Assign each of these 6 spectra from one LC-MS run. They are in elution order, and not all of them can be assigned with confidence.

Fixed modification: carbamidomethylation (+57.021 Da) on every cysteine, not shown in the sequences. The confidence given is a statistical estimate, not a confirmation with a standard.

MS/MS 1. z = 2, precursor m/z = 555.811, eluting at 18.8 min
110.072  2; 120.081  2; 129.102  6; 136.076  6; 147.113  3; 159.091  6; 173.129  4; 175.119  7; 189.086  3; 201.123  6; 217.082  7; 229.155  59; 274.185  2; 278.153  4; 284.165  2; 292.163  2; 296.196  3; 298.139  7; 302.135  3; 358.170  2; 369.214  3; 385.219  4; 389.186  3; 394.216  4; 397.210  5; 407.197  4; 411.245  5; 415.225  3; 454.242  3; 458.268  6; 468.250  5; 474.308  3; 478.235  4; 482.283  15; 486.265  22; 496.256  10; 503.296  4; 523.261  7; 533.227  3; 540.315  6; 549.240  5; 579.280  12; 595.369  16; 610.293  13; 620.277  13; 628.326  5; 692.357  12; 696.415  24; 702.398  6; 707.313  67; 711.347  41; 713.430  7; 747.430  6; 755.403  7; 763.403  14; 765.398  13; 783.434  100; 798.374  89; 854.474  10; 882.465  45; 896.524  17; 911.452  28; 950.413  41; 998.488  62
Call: KSAAGAPEAVPL
Conf.: tentative
Peaks accounted for: 229.155 is y2, 292.163 is b7^2+, 415.225 is b5, 458.268 is a6, 468.250 is b6-H2O, 486.265 is b6, 854.474 is a10, 882.465 is b10
Likely co-fragmented peptide: ISISTSGGSFR (2+), giving 175.119 is y1, 201.123 is b2, 523.261 is y5, 610.293 is y6, 798.374 is y8, 911.452 is y9, 998.488 is y10

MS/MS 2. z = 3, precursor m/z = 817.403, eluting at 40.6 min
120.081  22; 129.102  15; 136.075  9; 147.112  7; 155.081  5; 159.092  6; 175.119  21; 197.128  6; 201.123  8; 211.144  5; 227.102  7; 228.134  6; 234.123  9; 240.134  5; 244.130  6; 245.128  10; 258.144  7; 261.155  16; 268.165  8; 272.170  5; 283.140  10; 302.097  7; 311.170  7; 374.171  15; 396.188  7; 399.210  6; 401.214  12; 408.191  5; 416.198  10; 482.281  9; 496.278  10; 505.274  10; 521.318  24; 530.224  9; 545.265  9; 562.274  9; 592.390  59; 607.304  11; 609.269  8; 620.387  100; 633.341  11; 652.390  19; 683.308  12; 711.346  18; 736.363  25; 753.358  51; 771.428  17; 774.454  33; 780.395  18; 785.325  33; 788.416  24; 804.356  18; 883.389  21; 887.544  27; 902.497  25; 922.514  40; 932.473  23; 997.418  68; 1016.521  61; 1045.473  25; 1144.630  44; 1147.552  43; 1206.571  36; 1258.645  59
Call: unassigned

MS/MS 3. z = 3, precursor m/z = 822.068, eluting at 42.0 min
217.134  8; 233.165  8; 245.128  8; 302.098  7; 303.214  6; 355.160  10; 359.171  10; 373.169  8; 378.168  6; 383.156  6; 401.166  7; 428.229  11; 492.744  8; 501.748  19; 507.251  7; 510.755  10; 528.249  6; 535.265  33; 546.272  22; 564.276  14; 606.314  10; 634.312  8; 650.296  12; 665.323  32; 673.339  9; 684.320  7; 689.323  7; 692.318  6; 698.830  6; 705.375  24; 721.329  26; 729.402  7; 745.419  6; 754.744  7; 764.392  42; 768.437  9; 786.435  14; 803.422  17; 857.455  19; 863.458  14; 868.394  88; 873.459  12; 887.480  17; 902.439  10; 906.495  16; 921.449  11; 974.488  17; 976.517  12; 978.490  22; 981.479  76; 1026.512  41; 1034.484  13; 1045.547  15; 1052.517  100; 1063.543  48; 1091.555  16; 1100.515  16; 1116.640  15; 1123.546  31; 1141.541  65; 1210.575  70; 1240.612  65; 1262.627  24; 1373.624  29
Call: no reliable match
Some peaks fit a peptide that may have been co-isolated: EGDVVDYVVTGSWSK (2+), giving 302.098 is b3, 401.166 is b4, 564.276 is y5, 665.323 is y6, 764.392 is y7, 863.458 is y8

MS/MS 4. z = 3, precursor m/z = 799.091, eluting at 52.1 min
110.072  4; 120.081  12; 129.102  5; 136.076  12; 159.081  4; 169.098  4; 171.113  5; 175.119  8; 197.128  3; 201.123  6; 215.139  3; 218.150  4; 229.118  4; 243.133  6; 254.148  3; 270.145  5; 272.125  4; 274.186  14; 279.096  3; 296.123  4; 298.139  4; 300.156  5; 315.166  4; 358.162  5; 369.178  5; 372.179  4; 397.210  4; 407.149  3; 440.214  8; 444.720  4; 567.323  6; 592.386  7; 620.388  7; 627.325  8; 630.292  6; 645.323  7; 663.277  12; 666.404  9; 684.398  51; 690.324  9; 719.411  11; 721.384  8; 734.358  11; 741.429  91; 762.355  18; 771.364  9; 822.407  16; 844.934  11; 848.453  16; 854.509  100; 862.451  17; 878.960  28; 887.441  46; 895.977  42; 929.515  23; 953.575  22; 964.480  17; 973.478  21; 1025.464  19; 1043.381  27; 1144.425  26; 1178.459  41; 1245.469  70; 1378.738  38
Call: unidentified

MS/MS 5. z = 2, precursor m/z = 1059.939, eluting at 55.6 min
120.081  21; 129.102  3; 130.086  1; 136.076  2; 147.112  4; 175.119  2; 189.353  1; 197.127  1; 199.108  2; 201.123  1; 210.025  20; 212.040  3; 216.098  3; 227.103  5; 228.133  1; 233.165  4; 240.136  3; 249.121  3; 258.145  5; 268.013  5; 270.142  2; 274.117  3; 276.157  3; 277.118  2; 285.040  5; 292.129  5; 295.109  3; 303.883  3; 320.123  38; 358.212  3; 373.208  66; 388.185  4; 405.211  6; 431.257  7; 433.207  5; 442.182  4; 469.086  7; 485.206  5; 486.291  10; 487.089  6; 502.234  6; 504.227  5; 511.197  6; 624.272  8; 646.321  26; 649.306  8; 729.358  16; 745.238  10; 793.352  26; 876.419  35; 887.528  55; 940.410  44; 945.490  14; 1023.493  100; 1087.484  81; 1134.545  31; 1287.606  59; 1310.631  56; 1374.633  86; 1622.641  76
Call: unassigned

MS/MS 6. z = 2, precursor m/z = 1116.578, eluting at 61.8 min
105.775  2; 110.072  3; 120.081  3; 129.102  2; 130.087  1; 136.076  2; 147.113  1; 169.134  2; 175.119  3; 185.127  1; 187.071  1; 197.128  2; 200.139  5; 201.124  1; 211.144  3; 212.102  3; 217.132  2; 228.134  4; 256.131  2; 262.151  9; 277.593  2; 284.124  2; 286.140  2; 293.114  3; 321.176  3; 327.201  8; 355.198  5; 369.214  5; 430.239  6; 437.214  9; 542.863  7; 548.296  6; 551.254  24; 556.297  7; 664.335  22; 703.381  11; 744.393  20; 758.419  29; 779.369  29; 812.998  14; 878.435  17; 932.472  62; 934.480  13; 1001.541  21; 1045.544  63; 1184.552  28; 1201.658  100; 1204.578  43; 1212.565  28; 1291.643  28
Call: unidentified

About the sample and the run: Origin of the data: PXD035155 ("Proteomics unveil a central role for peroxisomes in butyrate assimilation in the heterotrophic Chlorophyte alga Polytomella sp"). This sample is of Polytomella sp. SAG 198.80 origin. Conditions of this sample: strain: SAG 198.80; material: cells; medium: HBP medium with butyrate (1 gC/L); time: exponential growth phase. Cleaved with trypsin. Acquisition was done on Q Exactive HF.